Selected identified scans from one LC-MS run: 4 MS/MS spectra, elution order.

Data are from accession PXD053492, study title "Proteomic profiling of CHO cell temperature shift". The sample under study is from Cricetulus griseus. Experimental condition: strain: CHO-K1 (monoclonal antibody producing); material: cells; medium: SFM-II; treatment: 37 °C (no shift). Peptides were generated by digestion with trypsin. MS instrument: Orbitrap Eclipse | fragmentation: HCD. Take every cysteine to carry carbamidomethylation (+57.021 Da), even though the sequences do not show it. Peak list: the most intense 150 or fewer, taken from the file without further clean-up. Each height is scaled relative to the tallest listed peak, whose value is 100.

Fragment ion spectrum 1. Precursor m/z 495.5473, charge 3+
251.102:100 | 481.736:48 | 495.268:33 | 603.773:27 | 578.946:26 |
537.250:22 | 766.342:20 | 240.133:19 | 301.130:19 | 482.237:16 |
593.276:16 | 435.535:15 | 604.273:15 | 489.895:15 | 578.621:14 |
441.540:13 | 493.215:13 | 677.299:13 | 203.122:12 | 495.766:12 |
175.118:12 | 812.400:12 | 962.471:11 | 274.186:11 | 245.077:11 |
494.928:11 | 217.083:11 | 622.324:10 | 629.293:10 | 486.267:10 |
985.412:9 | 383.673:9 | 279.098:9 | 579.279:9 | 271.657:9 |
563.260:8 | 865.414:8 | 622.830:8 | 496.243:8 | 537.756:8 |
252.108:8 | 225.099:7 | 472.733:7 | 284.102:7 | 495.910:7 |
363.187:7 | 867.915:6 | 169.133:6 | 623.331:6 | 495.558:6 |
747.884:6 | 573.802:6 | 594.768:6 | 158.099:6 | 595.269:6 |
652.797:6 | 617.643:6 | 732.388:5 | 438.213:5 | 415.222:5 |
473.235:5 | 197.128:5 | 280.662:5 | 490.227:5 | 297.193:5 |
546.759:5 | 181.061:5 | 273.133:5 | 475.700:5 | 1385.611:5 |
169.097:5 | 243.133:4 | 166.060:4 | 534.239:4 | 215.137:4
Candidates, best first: {"DYDEPVHEHSEK": "99%"}
Peaks accounted for: 169.133 internal PV-CO, 197.128 internal PV, 217.083 internal SE, 225.099 internal HS, 245.077 internal DE, 251.102 a2, 252.108 a2 13C, 279.098 b2, 363.187 y3, 383.673 y6++, 472.733 y8-H2O++, 473.235 y8-H2O++ 13C, 481.736 y8++, 482.237 y4-H2O, 537.250 y9-H2O++, 537.756 y9-H2O++ 13C, 594.768 y10-H2O++, 595.269 y10-H2O++ 13C, 603.773 y10++, 604.273 y10++ 13C, 629.293 y5, 766.342 y6, 865.414 y7, 962.471 y8

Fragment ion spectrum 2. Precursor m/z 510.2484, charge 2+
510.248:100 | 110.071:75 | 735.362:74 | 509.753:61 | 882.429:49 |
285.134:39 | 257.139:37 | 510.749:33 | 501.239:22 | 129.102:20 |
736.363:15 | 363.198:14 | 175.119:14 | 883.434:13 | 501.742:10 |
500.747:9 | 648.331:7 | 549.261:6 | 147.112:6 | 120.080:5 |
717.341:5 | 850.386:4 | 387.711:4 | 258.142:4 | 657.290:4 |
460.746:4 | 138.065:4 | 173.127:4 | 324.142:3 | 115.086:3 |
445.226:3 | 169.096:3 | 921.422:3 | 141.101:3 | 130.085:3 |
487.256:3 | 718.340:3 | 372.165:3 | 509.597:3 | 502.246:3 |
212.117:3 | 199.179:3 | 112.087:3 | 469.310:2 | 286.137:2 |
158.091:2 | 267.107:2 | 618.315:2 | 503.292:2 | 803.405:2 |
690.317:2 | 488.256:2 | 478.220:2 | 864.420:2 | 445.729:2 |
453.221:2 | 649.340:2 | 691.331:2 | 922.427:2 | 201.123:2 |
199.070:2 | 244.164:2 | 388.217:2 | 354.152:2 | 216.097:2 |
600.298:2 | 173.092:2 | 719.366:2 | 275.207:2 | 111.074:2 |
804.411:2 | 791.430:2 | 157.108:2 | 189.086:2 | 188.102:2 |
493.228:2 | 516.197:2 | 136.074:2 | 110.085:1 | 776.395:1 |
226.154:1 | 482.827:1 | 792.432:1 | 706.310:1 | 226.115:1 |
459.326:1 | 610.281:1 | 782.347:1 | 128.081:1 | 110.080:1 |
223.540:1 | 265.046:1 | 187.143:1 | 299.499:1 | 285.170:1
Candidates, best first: {"HFSVADTSR": "99%"}
Peaks accounted for: 110.071 imm. H, 111.074 imm. H 13C, 112.087 imm. R-NH3, 120.080 imm. F, 157.108 y1-H2O, 158.091 y1-NH3, 175.119 y1, 189.086 internal TS, 257.139 a2, 258.142 a2 13C, 285.134 b2, 286.137 internal VAD, 354.152 b3-H2O, 363.198 y3, 372.165 b3, 453.221 b4-H2O, 478.220 y4, 501.239 p-H2O++, 501.742 p-H2O++ 13C, 502.246 p-H2O++ 13C2, 510.248 p++, 510.749 p++ 13C, 549.261 y5, 648.331 y6, 649.340 y6 13C, 657.290 b6, 735.362 y7, 736.363 y7 13C, 864.420 y8-H2O, 882.429 y8, 883.434 y8 13C

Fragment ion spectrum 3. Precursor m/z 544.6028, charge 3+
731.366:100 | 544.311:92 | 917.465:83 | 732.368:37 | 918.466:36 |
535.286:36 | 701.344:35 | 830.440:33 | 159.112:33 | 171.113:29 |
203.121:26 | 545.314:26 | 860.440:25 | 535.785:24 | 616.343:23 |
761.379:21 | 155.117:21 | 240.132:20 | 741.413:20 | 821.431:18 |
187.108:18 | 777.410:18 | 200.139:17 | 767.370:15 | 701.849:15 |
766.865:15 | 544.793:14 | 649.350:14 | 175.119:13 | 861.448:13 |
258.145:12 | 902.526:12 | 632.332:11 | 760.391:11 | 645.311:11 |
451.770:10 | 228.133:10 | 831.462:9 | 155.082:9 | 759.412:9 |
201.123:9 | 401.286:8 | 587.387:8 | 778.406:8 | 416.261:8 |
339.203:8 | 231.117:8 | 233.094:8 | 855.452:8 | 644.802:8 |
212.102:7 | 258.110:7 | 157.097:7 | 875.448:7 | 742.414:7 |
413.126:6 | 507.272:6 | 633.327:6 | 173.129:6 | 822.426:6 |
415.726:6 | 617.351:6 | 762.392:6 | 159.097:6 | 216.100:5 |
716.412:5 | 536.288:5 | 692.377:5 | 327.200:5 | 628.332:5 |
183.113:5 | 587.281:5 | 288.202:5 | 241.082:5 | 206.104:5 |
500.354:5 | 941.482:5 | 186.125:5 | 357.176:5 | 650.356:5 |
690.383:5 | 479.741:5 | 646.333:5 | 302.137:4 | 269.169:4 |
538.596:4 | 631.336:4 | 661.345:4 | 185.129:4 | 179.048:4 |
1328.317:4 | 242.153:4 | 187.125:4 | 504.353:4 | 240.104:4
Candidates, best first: {"VMLDQSHGSAVFQGR": "90%"}
Peaks accounted for: 175.119 y1, 203.121 a2, 231.117 b2, 479.741 y9++, 507.272 y4, 538.596 p-H2O+++, 587.281 b5, 644.802 y12++, 701.344 y13++, 701.849 y13++ 13C, 766.865 y14++, 767.370 y14++ 13C, 821.431 y8

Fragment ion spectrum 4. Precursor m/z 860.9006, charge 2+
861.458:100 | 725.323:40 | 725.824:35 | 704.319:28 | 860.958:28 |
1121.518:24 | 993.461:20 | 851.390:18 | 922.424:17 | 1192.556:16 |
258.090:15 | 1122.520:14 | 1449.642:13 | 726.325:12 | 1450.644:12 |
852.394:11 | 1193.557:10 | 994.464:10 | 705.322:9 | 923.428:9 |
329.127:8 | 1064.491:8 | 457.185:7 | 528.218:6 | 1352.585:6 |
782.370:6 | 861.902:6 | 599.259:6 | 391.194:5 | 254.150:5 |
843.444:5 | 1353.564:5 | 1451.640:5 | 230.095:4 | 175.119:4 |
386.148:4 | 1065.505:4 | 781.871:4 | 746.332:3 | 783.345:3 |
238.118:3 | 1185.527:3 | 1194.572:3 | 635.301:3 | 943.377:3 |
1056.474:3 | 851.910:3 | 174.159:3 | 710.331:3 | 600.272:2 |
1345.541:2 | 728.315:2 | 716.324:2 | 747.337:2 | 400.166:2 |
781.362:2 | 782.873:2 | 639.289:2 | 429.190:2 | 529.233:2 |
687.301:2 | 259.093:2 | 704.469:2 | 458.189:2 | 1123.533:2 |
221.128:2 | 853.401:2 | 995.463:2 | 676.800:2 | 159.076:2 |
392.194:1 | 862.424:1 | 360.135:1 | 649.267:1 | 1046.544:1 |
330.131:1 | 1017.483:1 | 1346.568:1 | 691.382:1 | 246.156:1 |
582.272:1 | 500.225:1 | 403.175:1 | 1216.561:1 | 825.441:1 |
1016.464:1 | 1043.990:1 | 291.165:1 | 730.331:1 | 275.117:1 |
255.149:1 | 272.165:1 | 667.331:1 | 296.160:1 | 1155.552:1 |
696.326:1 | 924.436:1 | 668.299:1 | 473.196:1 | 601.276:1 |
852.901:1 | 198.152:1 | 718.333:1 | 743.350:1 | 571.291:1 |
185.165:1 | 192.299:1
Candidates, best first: {"ASLPCAGAAAFPTDSER": "99%"}
Peaks accounted for: 159.076 b2, 175.119 y1, 230.095 internal PC-CO, 254.150 b3-H2O, 258.090 internal PC, 259.093 internal PC 13C, 272.165 b3, 329.127 internal PCA, 330.131 internal PCA 13C, 360.135 internal CAGA, 386.148 internal PCAG, 391.194 y3, 392.194 y3 13C, 457.185 internal PCAGA, 458.189 internal PCAGA 13C, 528.218 internal PCAGAA, 529.233 b5, 582.272 b6-H2O, 600.272 b6, 601.276 b6 13C, 639.289 b7-H2O, 676.800 y13++, 687.301 y6-NH3, 704.319 y6, 705.322 y6 13C, 710.331 b8-H2O, 716.324 y14-H2O++, 725.323 y14++, 725.824 y14++ 13C, 726.325 y14++ 13C2, 781.362 b9-H2O, 781.871 y15++, 782.370 y15++ 13C, 782.873 y15++ 13C2, 851.390 y7, 852.394 y7 13C, 853.401 y7 13C2, 922.424 y8, 923.428 y8 13C, 924.436 y8 13C2, 993.461 y9, 994.464 y9 13C, 995.463 y9 13C2, 1017.483 b11, 1064.491 y10, 1121.518 y11, 1122.520 y11 13C, 1123.533 y11 13C2, 1192.556 y12, 1193.557 y12 13C, 1352.585 y13, 1449.642 y14, 1450.644 y14 13C, 1451.640 y14 13C2